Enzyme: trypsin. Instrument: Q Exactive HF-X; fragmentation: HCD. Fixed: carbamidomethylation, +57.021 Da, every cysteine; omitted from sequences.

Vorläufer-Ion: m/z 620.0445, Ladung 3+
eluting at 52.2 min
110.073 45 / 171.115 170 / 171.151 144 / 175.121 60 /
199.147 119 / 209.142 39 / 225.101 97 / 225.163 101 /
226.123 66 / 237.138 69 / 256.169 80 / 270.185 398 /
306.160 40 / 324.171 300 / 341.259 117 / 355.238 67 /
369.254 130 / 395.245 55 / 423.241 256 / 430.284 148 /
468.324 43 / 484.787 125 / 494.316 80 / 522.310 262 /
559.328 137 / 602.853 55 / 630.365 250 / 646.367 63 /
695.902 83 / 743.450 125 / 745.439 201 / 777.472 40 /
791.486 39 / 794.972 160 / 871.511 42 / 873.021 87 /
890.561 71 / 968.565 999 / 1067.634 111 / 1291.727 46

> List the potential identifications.
LGVVVVSHVPQIAEGVVR [0.99]

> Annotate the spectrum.
y1 (175.121), y4 (430.284), y5 (559.328), y6 (630.365), y7 (743.450), y8 (871.511), y9 (968.565), y9++ (484.787), y10 (1067.634), y11++ (602.853), y12 (1291.727), y12++ (646.367), y13++ (695.902), y14++ (745.439), y15++ (794.972), y17++ (873.021), b2 (171.115), b3 (270.185), b4 (369.254), b5 (468.324), b8 (791.486), b9 (890.561), a4 (341.259), int VV-CO (171.151), int VV (199.147), int HV-CO (209.142), int SH (225.101), int PQ (226.123), int HV (237.138), int GVV (256.169), int VSH-H2O (306.160), int VSH (324.171), int GVVV (355.238), int VVSH (423.241), imm. H (110.073)

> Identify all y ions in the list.
y1, y4, y5, y6, y7, y8, y9, y10, y11, y12, y13, y14, y15 and y17.

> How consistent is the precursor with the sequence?
By calculation the m/z is 620.0351, which means an error of +15.1 ppm.